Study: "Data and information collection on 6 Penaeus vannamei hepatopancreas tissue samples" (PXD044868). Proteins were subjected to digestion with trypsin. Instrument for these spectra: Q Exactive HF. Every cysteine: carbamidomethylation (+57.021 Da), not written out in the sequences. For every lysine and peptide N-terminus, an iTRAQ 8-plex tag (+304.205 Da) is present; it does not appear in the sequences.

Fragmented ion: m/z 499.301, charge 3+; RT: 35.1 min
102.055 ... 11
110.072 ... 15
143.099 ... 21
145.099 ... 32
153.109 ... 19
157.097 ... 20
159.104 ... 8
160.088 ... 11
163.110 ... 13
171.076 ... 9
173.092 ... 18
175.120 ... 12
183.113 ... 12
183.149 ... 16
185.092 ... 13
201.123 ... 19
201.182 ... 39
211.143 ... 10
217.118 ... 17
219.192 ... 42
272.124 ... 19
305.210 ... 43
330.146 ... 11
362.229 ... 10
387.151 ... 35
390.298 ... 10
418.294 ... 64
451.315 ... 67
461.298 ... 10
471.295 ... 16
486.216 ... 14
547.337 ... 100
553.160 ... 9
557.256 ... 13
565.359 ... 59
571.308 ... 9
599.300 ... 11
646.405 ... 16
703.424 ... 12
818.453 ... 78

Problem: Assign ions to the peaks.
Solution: Imm-E = 102.06, internal VG = 157.10, internal VGD = 272.12, whole tag = 305.21, a1 = 390.30, b1 = 418.29, y1 = 451.32, b2 = 547.34, y2 = 565.36, b3 = 646.41, b4 = 703.42, b5 = 818.45

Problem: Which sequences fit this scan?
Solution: {"IEVGDLNK": "99%"}

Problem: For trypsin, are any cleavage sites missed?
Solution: Zero.

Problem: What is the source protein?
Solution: Hemolymph clottable protein (C7M84_016267, A0A423SNP0), residues 14 to 21; it is shared, with other genes numbering 2.